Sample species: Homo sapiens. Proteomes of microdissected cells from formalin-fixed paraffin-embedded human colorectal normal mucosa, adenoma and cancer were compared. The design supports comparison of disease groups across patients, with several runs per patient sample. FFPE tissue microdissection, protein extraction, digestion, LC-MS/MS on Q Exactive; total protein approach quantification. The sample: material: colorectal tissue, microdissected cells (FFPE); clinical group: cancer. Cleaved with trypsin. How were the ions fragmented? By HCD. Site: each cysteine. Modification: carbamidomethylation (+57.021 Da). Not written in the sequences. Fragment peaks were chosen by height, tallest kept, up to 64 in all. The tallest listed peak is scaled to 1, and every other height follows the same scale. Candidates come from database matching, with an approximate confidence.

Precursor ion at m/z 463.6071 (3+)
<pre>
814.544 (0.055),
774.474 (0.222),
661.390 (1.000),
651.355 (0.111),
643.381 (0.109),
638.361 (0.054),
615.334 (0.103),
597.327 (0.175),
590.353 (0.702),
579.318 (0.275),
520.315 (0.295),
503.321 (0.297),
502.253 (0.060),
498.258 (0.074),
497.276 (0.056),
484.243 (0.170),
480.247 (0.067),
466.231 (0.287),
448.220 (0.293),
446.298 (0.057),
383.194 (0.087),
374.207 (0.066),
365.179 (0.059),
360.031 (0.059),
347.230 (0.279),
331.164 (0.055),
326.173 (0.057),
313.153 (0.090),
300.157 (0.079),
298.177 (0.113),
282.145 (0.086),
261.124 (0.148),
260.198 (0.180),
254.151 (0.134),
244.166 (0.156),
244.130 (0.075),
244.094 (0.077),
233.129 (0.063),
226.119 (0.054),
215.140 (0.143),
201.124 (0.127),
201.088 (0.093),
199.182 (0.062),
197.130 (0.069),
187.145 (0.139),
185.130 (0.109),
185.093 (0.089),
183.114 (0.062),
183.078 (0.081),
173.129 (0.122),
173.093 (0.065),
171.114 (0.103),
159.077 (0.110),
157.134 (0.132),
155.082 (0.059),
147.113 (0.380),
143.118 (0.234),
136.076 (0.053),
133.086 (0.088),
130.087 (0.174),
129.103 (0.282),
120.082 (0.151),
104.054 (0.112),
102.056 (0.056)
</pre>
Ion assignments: y(1) (147.113), y(2) (260.198), y(3) (347.230), y(4) (446.298), y(5) (503.321), y(6) (590.353), y(7) (661.390), y(8) (774.474), b(2) (201.088), b(3) (300.157), b(5) (502.253), b(6) (615.334), y(1)-H2O (129.103), y(1)-NH3 (130.087), y(4)-NH3++ (215.140), y(7)-H2O (643.381), b(2)-H2O (183.078), b(3)-H2O (282.145), b(4)-H2O (383.194), b(5)-H2O (484.243), b(6)-H2O (597.327), a(1) (102.056), a(2) (173.093), AV-CO internal (143.118), IA-CO internal (157.134), AS internal (159.077), AV internal (171.114), VT-CO internal (173.129), VT-H2O internal (183.114), IA internal (185.130), VT internal (201.124), SGV-H2O internal (226.119), SGV internal (244.130), SGVS internal (331.164)
Best hit: EAVTTLIASGVSIK, very high
Modified residues: none
Intensity explained: 64%
Taxon: Homo sapiens
Neutral mass: 1387.799 Da